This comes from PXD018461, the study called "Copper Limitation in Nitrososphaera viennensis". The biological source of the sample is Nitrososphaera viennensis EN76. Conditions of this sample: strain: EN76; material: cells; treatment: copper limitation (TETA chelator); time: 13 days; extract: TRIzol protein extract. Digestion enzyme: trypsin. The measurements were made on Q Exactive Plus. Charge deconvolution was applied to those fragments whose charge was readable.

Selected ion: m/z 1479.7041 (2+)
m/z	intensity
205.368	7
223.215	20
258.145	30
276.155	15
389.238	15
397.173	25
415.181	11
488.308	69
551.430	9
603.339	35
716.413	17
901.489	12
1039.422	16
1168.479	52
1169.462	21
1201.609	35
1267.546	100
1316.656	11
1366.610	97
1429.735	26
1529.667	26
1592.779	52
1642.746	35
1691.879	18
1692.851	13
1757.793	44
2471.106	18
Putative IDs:
1. [+42.0106]-AATELDDGSHEVVYLDWNNALDVLEK	99%
PTMs: acetylation on the N-terminus
Elemental formula: C130H196N32O47
Intensity explained: 91%
Bonds covered: 14 of 25
Species: Nitrososphaera viennensis
Peak annotations: a(3) (258.145) | y(2) (276.155) | y(3) (389.238) | b(4)-H2O (397.173) | b(4) (415.181) | y(4) (488.308) | y(5) (603.339) | y(6) (716.413) | y(8) (901.489) | b(10) (1039.422) | b(11) (1168.479) | y(10) (1201.609) | b(12) (1267.546) | y(11) (1316.656) | b(13) (1366.610) | y(12) (1429.735) | b(14) (1529.667) | y(13) (1592.779) | b(15) (1642.746) | y(14) (1691.879) | b(16) (1757.793) | b(22) (2471.106)